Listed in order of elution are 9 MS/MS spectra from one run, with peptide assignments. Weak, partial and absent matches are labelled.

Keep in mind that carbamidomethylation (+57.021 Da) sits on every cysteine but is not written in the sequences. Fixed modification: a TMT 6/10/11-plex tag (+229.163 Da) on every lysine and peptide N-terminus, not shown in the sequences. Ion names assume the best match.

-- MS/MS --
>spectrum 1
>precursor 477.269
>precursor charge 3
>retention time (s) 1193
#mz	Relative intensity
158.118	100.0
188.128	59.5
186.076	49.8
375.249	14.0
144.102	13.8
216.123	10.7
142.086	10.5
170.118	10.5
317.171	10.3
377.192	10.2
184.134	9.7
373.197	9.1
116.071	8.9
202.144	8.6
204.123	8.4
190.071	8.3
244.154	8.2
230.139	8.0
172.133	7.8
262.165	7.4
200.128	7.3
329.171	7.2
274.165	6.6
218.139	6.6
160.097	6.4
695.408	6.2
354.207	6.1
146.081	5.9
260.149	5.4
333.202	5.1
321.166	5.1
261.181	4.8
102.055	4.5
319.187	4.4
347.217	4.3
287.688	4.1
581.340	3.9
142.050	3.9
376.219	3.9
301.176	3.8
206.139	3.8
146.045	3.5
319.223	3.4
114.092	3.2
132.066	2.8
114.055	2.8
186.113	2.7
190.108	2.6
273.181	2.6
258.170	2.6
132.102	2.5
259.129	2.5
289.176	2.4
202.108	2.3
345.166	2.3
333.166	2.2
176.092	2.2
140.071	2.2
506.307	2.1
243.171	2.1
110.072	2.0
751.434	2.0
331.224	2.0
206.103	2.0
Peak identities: no assignments
Ranked matches: no confident match
Neutral mass: 1428.785 Da

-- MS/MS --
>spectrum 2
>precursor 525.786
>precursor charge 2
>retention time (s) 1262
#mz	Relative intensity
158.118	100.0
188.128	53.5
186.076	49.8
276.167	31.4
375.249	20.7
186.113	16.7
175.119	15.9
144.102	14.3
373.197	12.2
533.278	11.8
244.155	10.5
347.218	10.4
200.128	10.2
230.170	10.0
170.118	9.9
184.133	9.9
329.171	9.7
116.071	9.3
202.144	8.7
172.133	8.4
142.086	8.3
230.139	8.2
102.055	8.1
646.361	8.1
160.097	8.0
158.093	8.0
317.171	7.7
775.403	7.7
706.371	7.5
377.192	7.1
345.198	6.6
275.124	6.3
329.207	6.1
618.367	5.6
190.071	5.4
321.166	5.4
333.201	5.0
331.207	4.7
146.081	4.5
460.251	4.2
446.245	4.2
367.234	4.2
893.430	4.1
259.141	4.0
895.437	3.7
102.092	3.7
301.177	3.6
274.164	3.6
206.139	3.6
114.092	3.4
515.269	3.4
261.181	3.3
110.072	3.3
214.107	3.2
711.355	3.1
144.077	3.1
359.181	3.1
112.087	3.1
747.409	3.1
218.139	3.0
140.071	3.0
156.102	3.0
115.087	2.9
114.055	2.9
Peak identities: 175.119: y1+ | 276.167: y2+ | 706.371: y6+ | 345.198: b1+ | 446.245: b2+ | 533.278: b3+ | 646.361: b4+ | 775.403: b5+ | 158.093: y1-NH3+ | 259.141: y2-NH3+ | 515.269: b3-H2O+ | 618.367: a4+ | 747.409: a5+ | 102.055: imm(E) | 112.087: imm(R-NH3) | 230.170: tag ion
Ranked matches:
- DTSLETR (80%)
Neutral mass: 1049.557 Da

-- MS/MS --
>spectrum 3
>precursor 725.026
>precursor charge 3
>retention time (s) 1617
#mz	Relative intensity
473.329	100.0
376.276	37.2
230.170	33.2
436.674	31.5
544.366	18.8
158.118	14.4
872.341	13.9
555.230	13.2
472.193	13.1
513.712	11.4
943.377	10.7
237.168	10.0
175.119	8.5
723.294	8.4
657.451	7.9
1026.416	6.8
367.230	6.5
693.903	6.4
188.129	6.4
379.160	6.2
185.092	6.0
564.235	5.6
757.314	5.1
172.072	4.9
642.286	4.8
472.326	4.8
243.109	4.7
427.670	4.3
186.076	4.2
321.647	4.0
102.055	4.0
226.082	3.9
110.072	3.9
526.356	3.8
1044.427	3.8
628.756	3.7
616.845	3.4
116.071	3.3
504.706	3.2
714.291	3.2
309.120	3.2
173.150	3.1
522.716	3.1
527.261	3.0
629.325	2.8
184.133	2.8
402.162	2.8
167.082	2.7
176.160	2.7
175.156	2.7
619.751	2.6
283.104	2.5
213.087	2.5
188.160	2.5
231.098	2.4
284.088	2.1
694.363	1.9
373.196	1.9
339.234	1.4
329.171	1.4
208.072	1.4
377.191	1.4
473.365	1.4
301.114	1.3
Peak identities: 376.276: y1+ | 473.329: y2+ | 237.168: y2++ | 544.366: y3+ | 657.451: y4+ | 367.230: b1+ | 527.261: b2+ | 642.286: b3+ | 321.647: b3++ | 757.314: b4+ | 379.160: b4++ | 872.341: b5+ | 436.674: b5++ | 943.377: b6+ | 472.193: b6++ | 1044.427: b7+ | 522.716: b7++ | 723.294: b11++ | 526.356: y3-H2O+ | 427.670: b5-H2O++ | 1026.416: b7-H2O+ | 513.712: b7-H2O++ | 564.235: b8-H2O++ | 628.756: b9-H2O++ | 714.291: b11-H2O++ | 339.234: a1+ | 172.072: internal-NG | 213.087: internal-TE-H2O | 231.098: internal-TE | 243.109: internal-NGA | 283.104: internal-ENG-H2O | 301.114: internal-ENG | 402.162: internal-TENG | 102.055: imm(E) | 110.072: imm(H) | 230.170: tag ion
Ranked matches:
- HCDDDATTENGALAPK (99%)
Mods: only the fixed ones
Chemical formula: C84[13C]8H147N23[15N]2O33S
Monoisotopic mass: 2172.0523 Da
Matched intensity: 77%
Source protein: Zinc finger protein 24 (Znf24, Q91VN1)
Neutral mass: 2172.056 Da

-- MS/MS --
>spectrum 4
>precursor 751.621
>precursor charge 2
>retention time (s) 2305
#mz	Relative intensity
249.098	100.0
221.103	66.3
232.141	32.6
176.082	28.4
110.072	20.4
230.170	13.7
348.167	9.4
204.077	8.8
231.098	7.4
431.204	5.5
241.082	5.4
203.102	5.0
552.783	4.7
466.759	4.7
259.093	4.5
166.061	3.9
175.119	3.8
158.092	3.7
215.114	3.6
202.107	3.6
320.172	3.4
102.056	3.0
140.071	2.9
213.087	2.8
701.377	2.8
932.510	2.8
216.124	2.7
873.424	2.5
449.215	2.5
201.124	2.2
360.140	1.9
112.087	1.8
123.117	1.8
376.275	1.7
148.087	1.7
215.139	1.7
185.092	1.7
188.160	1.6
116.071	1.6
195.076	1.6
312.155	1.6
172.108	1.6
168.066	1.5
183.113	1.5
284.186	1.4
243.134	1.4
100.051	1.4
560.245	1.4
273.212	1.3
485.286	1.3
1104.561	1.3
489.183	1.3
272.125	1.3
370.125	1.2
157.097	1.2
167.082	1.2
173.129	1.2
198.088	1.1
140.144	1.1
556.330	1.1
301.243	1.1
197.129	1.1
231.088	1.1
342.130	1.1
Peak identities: no assignments
Ranked matches: unassigned
Neutral mass: 1501.227 Da

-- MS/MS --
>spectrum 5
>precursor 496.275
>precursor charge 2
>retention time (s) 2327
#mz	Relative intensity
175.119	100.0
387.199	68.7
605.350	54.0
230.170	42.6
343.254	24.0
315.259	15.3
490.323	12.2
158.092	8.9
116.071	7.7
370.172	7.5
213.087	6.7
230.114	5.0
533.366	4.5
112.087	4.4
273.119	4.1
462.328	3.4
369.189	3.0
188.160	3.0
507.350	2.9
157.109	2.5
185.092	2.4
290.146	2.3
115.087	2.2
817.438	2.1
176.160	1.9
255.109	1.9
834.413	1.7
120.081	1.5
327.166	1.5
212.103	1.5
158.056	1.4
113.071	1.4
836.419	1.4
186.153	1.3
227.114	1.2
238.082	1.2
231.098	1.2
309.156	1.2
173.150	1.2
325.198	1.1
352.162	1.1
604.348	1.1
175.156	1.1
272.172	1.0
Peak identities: no assignments
Ranked matches: none found
Neutral mass: 990.535 Da

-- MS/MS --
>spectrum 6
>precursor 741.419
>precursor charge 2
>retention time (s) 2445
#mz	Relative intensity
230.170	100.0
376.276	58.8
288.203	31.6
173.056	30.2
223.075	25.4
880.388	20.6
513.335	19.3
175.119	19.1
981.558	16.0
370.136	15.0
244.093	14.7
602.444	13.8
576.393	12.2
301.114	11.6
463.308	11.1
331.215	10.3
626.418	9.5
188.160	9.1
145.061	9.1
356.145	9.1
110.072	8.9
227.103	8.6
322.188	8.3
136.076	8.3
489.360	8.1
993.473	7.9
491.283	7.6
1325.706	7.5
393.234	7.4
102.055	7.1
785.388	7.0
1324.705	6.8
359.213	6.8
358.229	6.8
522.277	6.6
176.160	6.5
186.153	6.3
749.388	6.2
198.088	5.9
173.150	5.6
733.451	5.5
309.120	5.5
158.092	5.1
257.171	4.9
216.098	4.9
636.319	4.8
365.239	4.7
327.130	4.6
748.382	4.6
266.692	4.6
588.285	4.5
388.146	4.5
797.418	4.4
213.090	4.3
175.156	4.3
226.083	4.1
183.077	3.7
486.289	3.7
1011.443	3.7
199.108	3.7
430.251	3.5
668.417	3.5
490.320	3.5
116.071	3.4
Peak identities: 376.276: y1+ | 489.360: y2+ | 602.444: y3+ | 393.234: b1+ | 522.277: b2+ | 636.319: b3+ | 880.388: b5+ | 993.473: b6+ | 365.239: a1+ | 102.055: imm(E) | 136.076: imm(Y) | 230.170: tag ion
Ranked matches:
- YENEDLIK (99%)
Mods: only the fixed ones
Chemical formula: C61[13C]8H110N12[15N]2O21
Monoisotopic mass: 1480.8179 Da
Matched intensity: 36%
Source protein: Coiled-coil domain-containing protein 25 (Ccdc25, Q78PG9)
Neutral mass: 1480.823 Da

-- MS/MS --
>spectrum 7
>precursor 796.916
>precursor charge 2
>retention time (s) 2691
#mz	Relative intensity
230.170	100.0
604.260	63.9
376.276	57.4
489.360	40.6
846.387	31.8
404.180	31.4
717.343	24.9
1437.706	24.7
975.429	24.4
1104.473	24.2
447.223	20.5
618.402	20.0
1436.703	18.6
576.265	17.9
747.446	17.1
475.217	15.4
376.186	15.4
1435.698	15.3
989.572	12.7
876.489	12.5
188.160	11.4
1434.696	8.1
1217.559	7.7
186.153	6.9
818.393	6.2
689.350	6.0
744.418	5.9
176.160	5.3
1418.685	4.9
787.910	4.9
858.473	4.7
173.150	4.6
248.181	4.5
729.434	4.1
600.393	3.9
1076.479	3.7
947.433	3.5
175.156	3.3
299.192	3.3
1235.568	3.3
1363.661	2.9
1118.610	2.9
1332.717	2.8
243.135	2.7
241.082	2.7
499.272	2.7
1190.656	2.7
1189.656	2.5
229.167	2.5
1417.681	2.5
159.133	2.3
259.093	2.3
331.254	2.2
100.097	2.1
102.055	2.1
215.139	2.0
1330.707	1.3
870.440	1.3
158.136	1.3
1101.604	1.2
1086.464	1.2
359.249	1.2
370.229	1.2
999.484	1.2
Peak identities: no assignments
Ranked matches: no reliable match
Neutral mass: 1591.817 Da

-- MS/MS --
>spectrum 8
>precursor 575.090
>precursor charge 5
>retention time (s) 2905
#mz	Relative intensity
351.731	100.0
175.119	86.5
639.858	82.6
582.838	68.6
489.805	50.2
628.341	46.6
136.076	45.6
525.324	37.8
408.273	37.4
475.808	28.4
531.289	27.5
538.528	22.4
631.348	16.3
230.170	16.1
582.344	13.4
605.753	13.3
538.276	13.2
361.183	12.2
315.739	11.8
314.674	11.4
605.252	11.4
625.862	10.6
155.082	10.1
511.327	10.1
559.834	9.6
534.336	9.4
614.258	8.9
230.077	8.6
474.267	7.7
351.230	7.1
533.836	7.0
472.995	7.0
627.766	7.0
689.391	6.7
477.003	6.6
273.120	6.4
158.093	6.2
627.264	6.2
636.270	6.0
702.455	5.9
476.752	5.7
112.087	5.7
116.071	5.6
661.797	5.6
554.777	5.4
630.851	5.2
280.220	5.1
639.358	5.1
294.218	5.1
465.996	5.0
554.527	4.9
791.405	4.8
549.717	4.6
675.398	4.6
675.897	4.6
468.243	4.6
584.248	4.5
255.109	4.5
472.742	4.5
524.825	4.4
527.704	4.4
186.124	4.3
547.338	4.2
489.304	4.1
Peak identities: no assignments
Ranked matches: no reliable match
Neutral mass: 2870.414 Da

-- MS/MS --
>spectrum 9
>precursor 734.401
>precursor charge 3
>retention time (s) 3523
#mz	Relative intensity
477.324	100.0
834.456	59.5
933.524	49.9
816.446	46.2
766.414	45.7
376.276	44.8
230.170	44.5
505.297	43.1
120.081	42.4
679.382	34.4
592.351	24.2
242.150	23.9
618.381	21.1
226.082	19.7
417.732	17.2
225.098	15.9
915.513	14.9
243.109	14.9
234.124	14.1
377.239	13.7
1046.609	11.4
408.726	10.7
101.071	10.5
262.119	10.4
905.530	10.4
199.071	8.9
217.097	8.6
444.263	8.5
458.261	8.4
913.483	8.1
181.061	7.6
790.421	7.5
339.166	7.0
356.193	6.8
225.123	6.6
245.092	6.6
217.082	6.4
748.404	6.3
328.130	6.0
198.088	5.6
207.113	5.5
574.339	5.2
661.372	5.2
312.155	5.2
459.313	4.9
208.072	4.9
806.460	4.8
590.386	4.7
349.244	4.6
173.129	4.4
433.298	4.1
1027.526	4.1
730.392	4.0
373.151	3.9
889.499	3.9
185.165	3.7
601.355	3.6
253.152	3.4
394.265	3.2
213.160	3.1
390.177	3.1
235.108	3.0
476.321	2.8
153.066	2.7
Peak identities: 376.276: y1+ | 477.324: y2+ | 592.351: y3+ | 679.382: y4+ | 766.414: y5+ | 913.483: y6+ | 1027.526: y7+ | 377.239: b1+ | 505.297: b2+ | 618.381: b3+ | 834.456: b5+ | 933.524: b6+ | 1046.609: b7+ | 459.313: y2-H2O+ | 574.339: y3-H2O+ | 661.372: y4-H2O+ | 748.404: y5-H2O+ | 601.355: b3-NH3+ | 816.446: b5-H2O+ | 915.513: b6-H2O+ | 349.244: a1+ | 590.386: a3+ | 806.460: a5+ | 905.530: a6+ | 185.165: internal-VL-CO | 199.071: internal-DT-H2O | 207.113: internal-FS-CO | 213.160: internal-VL | 217.082: internal-DT | 217.097: internal-FS-H2O | 234.124: internal-NF-CO | 235.108: internal-FS | 242.150: internal-QL | 243.109: internal-QN | 262.119: internal-NF | 356.193: internal-LQN | 390.177: internal-QNF | 101.071: imm(Q) | 120.081: imm(F) | 230.170: tag ion
Ranked matches:
- FQLDTVLQNFSSDTK (99%)
Mods: only the fixed ones
Chemical formula: C93[13C]8H159N21[15N]2O31
Monoisotopic mass: 2200.1781 Da
Matched intensity: 82%
Source protein: Nebulin (Neb, A0A571BF58)
Neutral mass: 2200.181 Da

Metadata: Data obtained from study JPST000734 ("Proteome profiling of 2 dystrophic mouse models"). Sample organism: Mus musculus. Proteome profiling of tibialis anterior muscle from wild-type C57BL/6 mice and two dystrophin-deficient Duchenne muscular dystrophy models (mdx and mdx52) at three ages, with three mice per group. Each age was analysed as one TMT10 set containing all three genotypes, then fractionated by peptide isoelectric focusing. Conditions of this sample: strain: C57BL/6 background; material: tibialis anterior muscle; health: mixed: healthy and Duchenne muscular dystrophy models; time: 16 weeks of age; multiplexed genotypes: wild type, mdx, mdx52 (3 mice each); fraction: IEF fraction 28. Cleavage enzyme: trypsin. Spectra from Q Exactive, fragmentation method HCD.